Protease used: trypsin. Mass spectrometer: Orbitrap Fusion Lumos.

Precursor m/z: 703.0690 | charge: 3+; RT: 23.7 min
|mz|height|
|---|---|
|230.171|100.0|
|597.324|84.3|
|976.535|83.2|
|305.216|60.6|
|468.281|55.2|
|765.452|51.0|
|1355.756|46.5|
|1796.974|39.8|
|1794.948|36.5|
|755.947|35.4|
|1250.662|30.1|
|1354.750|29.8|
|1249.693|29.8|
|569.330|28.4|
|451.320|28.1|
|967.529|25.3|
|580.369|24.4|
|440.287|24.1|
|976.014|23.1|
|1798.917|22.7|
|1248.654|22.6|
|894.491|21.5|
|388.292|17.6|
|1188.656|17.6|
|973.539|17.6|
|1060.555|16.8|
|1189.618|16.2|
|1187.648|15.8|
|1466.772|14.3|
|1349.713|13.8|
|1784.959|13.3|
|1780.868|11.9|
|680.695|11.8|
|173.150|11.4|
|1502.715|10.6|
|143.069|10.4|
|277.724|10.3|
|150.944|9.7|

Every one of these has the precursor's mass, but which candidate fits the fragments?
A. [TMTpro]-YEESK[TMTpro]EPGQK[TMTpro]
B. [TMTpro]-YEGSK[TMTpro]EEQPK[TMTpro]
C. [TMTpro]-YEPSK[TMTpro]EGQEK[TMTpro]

(C)
The b and y ions that match come to 4 for A, 4 for B and 7 for C.

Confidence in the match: 99%
Explained peaks: 305.216 = tag ion | 440.287 = a(1) | 451.320 = y(1) | 468.281 = b(1) | 569.330 = a(2) | 580.369 = y(2) | 597.324 = b(2) | 755.947 = y(8)^2 | 765.452 = y(4) | 894.491 = y(5)